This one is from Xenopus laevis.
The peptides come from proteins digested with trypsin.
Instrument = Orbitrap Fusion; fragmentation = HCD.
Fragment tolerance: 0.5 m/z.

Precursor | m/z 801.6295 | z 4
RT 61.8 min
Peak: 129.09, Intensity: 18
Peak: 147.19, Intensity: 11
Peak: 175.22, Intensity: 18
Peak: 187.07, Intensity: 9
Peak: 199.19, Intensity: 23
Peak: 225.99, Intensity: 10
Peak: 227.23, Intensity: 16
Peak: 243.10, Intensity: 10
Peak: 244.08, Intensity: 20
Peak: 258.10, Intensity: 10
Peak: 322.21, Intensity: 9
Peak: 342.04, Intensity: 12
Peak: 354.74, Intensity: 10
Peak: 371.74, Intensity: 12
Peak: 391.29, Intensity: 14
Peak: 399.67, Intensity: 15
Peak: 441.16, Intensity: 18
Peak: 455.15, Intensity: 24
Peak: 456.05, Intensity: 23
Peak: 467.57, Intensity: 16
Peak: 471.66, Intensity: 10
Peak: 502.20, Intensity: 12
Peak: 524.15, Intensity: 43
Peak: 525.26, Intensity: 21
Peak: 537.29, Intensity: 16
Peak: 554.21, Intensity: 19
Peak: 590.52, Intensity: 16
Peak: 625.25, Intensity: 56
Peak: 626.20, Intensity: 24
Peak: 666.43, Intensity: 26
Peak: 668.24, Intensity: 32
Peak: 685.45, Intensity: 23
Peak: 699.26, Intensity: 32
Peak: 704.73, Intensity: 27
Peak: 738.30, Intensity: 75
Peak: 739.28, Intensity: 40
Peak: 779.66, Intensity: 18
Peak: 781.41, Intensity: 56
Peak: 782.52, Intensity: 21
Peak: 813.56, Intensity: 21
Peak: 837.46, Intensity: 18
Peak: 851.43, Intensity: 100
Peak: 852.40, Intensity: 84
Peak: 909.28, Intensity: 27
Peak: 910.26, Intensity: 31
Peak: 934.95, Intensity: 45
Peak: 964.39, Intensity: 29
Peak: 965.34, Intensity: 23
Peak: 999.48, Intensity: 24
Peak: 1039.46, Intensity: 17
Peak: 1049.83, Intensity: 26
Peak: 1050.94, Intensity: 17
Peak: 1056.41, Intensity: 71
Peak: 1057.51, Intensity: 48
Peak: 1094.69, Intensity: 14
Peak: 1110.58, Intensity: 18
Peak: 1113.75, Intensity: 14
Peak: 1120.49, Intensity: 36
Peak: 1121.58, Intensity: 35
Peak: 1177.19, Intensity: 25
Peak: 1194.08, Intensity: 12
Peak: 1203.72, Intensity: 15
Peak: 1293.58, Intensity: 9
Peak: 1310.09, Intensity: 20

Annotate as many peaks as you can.
y4 = 524.15 | y5 +T = 625.25 | y6 +I = 738.30 | y7 +I = 851.43 | y8 +I = 964.39 | b4 = 455.15 | b5 +V = 554.21 | b6 +N = 668.24 | b7^2+ +I = 391.29 | b8 +Q = 909.28 | b12^2+ = 699.26 | b14^2+ +ND = 813.56 | b16^2+ +EN = 934.95 | b17^3+ +Q = 666.43 | b19^2+ +DQ = 1120.49 | b20^2+ +I = 1177.19 | y26^3+ or b9-NH3 = 1039.46 | b9 or b18^2+ = 1056.41 | y5 13C = 626.20 | y6 13C = 739.28

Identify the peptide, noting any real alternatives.
SDHDVNIQFPDKNDENQDQIIITGYER
Probability correct: 99%